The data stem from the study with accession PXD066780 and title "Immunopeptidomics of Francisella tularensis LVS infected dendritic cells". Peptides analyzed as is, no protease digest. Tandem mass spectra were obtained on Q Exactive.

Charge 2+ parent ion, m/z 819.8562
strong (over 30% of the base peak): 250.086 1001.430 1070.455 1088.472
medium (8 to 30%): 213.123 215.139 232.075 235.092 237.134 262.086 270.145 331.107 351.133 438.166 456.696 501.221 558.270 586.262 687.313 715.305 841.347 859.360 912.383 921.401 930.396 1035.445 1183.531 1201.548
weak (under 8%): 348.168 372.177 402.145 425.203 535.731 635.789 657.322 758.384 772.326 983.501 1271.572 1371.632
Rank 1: HVEGYEGSAASISTC(+57.02)A (almost certain)
Modified residues: carbamidomethylation on C15
Molecular formula: C67H103N19O27S
Error: -0.8 ppm
Explained intensity: 78%
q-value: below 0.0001
Source protein: Disintegrin and metalloproteinase domain-containing protein 8 (Adam8, Q05910)
Protein's organism: Mus musculus
Residues whose order the peaks leave open: H1-V2, E3-Y5, C15-A16
Fragment annotation:
250.086  y2
351.133  y3
438.166  y4
237.134  b2
586.262  b5
715.305  b6
772.326  b7
859.360  b8
930.396  b9
1001.430  b10
501.221  b10^2
1088.472  b11
1201.548  b12
232.075  y2-18
1035.445  y11-18
348.168  b3-18
841.347  b8-18
912.383  b9-18
456.696  b9-18^2
1070.455  b11-18
535.731  b11-18^2
1183.531  b12-18
635.789  b13-18^2
558.270  a5
687.313  a6
262.086  int. TC(+57.02)